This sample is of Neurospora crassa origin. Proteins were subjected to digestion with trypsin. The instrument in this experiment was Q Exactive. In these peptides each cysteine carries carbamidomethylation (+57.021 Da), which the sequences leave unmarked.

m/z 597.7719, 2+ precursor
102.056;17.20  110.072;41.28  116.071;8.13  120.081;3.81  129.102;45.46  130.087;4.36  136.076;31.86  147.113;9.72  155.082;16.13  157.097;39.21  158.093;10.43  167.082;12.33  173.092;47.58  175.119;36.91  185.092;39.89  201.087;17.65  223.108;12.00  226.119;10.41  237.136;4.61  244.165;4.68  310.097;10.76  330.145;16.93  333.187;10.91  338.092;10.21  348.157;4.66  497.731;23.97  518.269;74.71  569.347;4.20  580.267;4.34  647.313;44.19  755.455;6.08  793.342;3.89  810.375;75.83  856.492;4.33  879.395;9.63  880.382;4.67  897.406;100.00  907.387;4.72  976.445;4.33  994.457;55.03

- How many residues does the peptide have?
  It contains 11 residues.

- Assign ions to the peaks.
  [(175.119, "y1 +R"), (333.187, "y3 +GT"), (518.269, "y5 +GQ"), (647.313, "y6 +E"), (810.375, "y7 +Y"), (897.406, "y8 +S"), (994.457, "y9 +P"), (497.731, "y9 2+"), (201.087, "b2 +AE"), (158.093, "y1-NH3"), (793.342, "y7-NH3"), (879.395, "y8-H2O"), (880.382, "y8-NH3"), (976.445, "y9-H2O"), (173.092, "a2"), (157.097, "PS-CO internal"), (167.082, "PS-H2O internal"), (185.092, "PS internal"), (330.145, "PSY-H2O internal"), (348.157, "PSY internal"), (102.056, "imm(E)"), (136.076, "imm(Y)")]

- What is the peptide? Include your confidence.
    AEPSYEGQGTR 99%

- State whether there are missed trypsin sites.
  There are none.

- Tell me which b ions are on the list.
  b2.